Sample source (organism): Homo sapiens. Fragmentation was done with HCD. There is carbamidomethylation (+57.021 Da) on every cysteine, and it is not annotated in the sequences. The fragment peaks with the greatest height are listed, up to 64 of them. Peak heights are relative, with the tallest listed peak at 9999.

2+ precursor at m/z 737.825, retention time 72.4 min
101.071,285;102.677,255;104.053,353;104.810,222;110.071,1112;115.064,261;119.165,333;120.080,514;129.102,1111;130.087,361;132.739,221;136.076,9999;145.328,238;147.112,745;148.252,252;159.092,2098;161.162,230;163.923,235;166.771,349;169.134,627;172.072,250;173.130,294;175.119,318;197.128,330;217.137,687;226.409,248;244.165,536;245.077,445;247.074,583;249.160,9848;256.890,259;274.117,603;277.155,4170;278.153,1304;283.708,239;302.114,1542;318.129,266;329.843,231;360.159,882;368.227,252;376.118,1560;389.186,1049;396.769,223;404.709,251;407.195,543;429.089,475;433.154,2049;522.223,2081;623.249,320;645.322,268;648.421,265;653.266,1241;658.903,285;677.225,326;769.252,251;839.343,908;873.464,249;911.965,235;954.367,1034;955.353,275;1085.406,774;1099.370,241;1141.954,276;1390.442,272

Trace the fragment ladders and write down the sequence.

The neutral mass of the precursor (m/z 737.825, 2+) is 1473.635 Da.

y series from the C-terminal end, starting value H2O + H+ (19.018):
y1 147.112: +128.094 = K
y2 278.153: +131.041 = M
y3 407.195: +129.042 = E
y4 522.223: +115.028 = D
y5 653.266: +131.043 = M
y6 839.343: +186.077 = W
y7 954.367: +115.024 = D
y8 1085.406: +131.039 = M
Beyond the last y ion, up to the whole peptide (MH+): 389.24 = an unresolved gap

So far the sequence reads <389.24>MDWMDEMK, with masses in place of the unread parts.

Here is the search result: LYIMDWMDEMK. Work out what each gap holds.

389.24 = LYI (calculated 389.231)
Peptide mass: 1473.634 Da (calculated).

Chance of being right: 99%
Peak annotations: 104.05 is imm(M), 129.10 is y1-H2O, 130.09 is y1-NH3, 136.08 is imm(Y), 147.11 is y1, 159.09 is imm(W), 245.08 is int(DE), 247.07 is int(MD), 249.16 is a2, 274.12 is int(DW-CO), 277.16 is b2, 278.15 is y2, 302.11 is int(DW), 318.13 is y5-H2O++, 360.16 is int(IMD), 376.12 is int(MDE), 389.19 is y3-H2O, 407.20 is y3, 433.15 is int(MDW), 522.22 is y4, 653.27 is y5, 839.34 is y6, 954.37 is y7, 1085.41 is y8